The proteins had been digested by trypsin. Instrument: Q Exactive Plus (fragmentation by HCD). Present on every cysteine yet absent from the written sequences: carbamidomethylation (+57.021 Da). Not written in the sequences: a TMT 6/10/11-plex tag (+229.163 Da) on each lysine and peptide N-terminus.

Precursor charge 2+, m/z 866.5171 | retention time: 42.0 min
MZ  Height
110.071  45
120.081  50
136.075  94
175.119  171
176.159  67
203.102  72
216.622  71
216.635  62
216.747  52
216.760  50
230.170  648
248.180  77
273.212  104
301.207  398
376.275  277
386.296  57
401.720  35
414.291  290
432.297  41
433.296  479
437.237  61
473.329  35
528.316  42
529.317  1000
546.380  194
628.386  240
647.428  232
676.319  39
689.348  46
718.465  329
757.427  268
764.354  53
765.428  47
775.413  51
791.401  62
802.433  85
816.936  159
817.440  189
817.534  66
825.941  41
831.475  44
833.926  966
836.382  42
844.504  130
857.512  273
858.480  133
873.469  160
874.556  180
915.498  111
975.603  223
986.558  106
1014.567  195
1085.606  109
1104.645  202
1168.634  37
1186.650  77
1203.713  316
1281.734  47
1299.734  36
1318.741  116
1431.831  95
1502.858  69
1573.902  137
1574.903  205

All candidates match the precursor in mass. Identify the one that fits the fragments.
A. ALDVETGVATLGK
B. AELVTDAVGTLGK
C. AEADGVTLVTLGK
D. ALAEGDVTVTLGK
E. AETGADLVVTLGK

Answer: A
Matched b and y ions: 23 for A, 11 for B, 10 for C, 11 for D and 9 for E.

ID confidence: 99%
Fragment matches:
| m/z | ion |
|---|---|
| 529.317 | b3 |
| 230.170 | whole tag |
| 433.296 | y2 |
| 301.207 | b1 |
| 718.465 | y5 |
| 1203.713 | y10 |
| 414.291 | b2 |
| 376.275 | y1 |
| 857.512 | p-H2O++ |
| 757.427 | b5 |
| 628.386 | b4 |
| 647.428 | y4 |
| 975.603 | y8 |
| 1104.645 | y9 |
| 1014.567 | b8 |
| 546.380 | y3 |
| 874.556 | y7 |
| 858.480 | b6 |
| 1318.741 | y11 |
| 915.498 | b7 |
| 1085.606 | b9 |
| 273.212 | a1 |
| 1431.831 | y12 |
| 1186.650 | b10 |
| 817.534 | y6 |
| 386.296 | a2 |
| 1281.734 | b11-H2O |
| 1168.634 | b10-H2O |
| 1299.734 | b11 |